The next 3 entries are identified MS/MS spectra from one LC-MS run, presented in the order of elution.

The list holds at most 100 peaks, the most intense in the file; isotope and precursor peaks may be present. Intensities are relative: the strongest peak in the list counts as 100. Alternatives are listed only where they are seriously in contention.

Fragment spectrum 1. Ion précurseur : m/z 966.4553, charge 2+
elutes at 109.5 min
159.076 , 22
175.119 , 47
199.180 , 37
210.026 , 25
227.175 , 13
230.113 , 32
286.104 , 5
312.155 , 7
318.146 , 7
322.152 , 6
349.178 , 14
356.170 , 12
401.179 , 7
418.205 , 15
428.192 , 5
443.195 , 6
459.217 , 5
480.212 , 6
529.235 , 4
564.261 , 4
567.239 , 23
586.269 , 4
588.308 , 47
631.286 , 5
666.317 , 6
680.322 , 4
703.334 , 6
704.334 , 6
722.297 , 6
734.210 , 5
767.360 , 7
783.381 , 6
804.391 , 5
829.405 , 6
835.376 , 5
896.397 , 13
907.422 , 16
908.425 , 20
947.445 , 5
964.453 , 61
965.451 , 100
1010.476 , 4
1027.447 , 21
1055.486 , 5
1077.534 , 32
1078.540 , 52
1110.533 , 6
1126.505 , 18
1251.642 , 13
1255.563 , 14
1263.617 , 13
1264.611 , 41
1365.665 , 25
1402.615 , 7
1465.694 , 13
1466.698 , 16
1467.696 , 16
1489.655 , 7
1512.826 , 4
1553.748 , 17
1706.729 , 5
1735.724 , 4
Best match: LIDTSFEVMETVSMSDK (0.99)
Modifications: none
Chemical formula: C82H134N18O31S2
Monoisotopic mass: 1930.8904 Da
Cleavages seen: 12 of 16
Explained peaks:
199.18 → a2
227.18 → b2
318.15 → int(VSM)
349.18 → y3
480.21 → y4
567.24 → y5
666.32 → y6
767.36 → y7
896.40 → y8
1027.45 → y9
1126.51 → y10
1255.56 → y11
1365.67 → b12
1402.62 → y12
1489.66 → y13

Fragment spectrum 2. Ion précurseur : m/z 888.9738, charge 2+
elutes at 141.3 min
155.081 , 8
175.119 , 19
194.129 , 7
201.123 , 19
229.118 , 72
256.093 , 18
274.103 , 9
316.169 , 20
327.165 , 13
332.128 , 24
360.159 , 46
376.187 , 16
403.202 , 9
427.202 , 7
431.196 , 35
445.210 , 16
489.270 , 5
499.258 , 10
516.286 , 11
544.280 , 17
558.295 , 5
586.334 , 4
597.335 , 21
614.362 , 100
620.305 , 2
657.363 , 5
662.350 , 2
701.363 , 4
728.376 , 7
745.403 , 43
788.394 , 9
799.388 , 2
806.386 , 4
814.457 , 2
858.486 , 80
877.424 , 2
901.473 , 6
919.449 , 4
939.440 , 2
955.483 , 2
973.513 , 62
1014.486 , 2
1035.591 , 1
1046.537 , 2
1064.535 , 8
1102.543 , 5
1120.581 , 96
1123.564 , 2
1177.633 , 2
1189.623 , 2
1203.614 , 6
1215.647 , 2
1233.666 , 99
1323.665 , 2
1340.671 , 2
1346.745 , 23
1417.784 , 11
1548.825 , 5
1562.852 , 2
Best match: VEMAILFDLMPTQIR (0.99)
Modifications: none
Chemical formula: C80H133N19O22S2
Monoisotopic mass: 1775.9314 Da
Cleavages seen: 10 of 14
Explained peaks:
175.12 → y1
201.12 → a2
229.12 → b2
316.17 → int(MAI)
327.17 → int(PTQ)
332.13 → int(EMA)
360.16 → b3
376.19 → int(LFD)
403.20 → a4
431.20 → b4
445.21 → int(EMAI)
489.27 → int(ILFD)
516.29 → a5
544.28 → b5
597.34 → y5-NH3
614.36 → y5
657.36 → b6
728.38 → y6-NH3
745.40 → y6
858.49 → y7
973.51 → y8
1120.58 → y9
1215.65 → y10-H2O
1233.67 → y10
1346.75 → y11
1417.78 → y12
1548.83 → y13

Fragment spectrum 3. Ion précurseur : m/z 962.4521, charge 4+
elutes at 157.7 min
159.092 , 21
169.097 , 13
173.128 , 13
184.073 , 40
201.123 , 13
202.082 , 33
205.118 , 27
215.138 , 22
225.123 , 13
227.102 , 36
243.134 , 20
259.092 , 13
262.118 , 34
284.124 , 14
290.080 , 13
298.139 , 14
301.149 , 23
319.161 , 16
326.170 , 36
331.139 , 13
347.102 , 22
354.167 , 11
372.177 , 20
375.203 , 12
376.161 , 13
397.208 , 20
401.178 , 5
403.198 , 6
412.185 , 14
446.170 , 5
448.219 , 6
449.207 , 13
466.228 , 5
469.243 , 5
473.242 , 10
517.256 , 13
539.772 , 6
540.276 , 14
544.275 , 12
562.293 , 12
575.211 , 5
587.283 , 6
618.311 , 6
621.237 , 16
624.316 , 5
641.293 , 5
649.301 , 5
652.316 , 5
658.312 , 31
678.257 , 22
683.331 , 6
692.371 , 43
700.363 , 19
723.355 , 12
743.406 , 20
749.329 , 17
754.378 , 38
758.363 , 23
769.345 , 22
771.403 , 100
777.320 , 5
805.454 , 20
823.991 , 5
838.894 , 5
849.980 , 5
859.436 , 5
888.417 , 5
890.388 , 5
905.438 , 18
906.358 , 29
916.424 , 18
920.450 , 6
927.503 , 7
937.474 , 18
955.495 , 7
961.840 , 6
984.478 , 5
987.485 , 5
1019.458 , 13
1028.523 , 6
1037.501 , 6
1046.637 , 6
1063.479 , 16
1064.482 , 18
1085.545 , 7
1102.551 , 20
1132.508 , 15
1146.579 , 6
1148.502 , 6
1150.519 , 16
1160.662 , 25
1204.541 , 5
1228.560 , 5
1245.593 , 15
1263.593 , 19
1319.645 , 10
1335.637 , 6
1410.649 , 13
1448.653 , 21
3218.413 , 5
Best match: APEVFNLPSFC(cam)EGVELEEAPEGQKNDFFSLFNSV (0.90)
Modifications: carbamidomethylation on C11
Chemical formula: C174H252N40O57S
Monoisotopic mass: 3845.7771 Da
Cleavages seen: 13 of 33
Explained peaks:
169.10 → b2
205.12 → y2
284.12 → int(PEG)
298.14 → b3
301.15 → y3-H2O
319.16 → y3
326.17 → int(PEV)
347.10 → int(C(cam)EG)
354.17 → int(ELE-H2O)
372.18 → int(ELE)
375.20 → int(FNL)
397.21 → b4
412.19 → int(PEGQ)
446.17 → int(C(cam)EGV)
448.22 → y4-H2O
449.21 → y4-NH3
466.23 → y4
473.24 → int(PEVF)
540.28 → int(PEGQK)
544.28 → b5
562.29 → y5-NH3
587.28 → int(PEVFN)
621.24 → int(PSFC(cam)E)
641.29 → b6-NH3
658.31 → b6
678.26 → int(PSFC(cam)EG)
700.36 → int(PEVFNL)
723.36 → y12^2
743.41 → a7
754.38 → b7-NH3
771.40 → b7
937.47 → b9-H2O
955.50 → b9
1102.55 → b10
1448.65 → b13

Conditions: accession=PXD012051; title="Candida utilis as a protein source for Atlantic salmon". Derived from Salmo salar. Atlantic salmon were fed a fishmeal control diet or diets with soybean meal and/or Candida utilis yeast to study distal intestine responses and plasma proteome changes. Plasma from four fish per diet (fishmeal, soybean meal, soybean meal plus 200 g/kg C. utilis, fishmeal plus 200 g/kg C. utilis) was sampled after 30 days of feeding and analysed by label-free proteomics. The sample: material: blood plasma. The proteins were cleaved with trypsin. Instrument | Q Exactive.